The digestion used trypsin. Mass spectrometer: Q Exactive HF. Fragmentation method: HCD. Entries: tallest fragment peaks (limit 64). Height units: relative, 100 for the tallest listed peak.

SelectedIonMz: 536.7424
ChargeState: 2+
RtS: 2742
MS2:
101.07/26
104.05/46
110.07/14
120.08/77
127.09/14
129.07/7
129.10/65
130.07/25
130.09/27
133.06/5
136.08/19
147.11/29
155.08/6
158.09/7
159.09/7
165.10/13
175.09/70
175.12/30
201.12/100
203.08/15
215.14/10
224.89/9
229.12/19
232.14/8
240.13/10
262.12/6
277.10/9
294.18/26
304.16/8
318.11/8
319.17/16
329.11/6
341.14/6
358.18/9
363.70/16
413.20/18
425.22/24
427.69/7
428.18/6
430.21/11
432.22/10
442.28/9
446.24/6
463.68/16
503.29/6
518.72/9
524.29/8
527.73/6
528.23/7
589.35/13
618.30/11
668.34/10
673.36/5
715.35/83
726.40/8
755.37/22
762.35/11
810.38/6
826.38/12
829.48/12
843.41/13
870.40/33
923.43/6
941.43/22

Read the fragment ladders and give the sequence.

The precursor is at m/z 536.7424, its charge is 2+, and its neutral mass is 1071.470 Da.

y series read C-terminus first; origin at water plus a proton (19.018):
y1 147.11: +128.09 = K
y2 294.18: +147.07 = F
y3 425.22: +131.04 = M
y4 524.29: +99.07 = V
y6 668.34: +144.05 = a gap, perhaps G + S
y7 755.37: +87.03 = S
y8 870.40: +115.03 = D
y9 941.43: +71.03 = A
Going from the last y ion to the whole peptide (MH+): 131.05 = M

From a start of one proton (1.007), the b ions read from the N-terminal end:
b2 203.08: +202.07 = a gap, perhaps A + M, or D + S
b3 318.11: +115.03 = D

Together the steps give MADS<gap 144.05>VMFK, with each open stretch written as its mass.

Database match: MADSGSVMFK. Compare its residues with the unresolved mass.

The gap of 144.05 is GS, calculated 144.053.
Calculated mass 1071.473 Da; observed 1071.470 Da.

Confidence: 99%
Peak assignments: 147.11 -> y1, 294.18 -> y2, 425.22 -> y3, 524.29 -> y4, 668.34 -> y6, 755.37 -> y7, 870.40 -> y8, 941.43 -> y9, 203.08 -> b2, 318.11 -> b3, 129.10 -> y1-H2O, 130.09 -> y1-NH3, 923.43 -> y9-H2O, 175.09 -> a2, 528.23 -> p-NH3++, 104.05 -> immonium M, 120.08 -> immonium F